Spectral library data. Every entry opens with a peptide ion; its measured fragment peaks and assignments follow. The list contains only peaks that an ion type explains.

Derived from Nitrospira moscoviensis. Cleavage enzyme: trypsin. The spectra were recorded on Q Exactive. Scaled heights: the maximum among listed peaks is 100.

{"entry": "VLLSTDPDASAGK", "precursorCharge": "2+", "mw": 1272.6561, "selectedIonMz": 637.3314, "x": [129.102, 147.112, 185.164, 204.134, 213.158, 227.175, 433.236, 645.316, 861.391, 1061.496], "I": [34, 10, 100, 13, 85, 12, 17, 65, 13, 14], "ann": ["y1-H2O+", "y1+", "a2+", "y2+", "b2+", "internal LL", "y5+", "y7+", "y9+", "y11+"]}
Assignment confidence: 99%